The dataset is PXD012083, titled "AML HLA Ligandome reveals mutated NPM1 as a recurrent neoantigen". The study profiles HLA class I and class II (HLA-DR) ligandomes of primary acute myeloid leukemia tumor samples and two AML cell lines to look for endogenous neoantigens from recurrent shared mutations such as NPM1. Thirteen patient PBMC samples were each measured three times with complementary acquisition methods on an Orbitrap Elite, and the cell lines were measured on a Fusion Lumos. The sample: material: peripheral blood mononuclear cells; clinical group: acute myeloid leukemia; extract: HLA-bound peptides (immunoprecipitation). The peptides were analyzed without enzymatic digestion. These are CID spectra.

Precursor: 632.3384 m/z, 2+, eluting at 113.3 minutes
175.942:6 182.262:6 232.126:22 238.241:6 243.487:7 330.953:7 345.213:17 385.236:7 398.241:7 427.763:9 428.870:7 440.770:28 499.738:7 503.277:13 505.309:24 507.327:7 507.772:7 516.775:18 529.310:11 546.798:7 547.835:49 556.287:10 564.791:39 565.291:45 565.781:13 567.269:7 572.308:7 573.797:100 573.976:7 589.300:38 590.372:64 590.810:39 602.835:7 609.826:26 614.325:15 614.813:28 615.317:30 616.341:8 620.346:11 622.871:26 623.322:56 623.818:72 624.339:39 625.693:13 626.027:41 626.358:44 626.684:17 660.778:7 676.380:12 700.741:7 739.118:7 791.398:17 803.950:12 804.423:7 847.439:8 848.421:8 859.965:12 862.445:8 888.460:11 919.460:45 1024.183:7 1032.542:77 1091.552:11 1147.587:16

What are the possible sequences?
TASLRFDGALNV, 99%

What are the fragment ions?
y2 (232.126); y3 (345.213); y4-H2O (398.241); b10-H2O²⁺ (507.772); b10²⁺ (516.775); b5 (529.310); b11-H2O²⁺ (564.791); b11-NH3²⁺ (565.291); b11²⁺ (573.797); p-H2O²⁺ (623.322); p-NH3²⁺ (623.818); b6 (676.380); b7 (791.398); b8 (848.421); b9 (919.460); b10 (1032.542)

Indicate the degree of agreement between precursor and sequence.
The deviation from the calculated m/z of 632.3382 is +0.3 ppm.

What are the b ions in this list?
b5, b6, b7, b8, b9, b10 and b11.

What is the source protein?
Tubulin alpha-1A chain (TUBA1A, Q71U36), residues 239 to 250; number of other genes with the same peptide: 7.

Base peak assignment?
You are looking at b11²⁺ at m/z 573.797, which corresponds to the first 11 residues (TASLRFDGALN), charge 2+.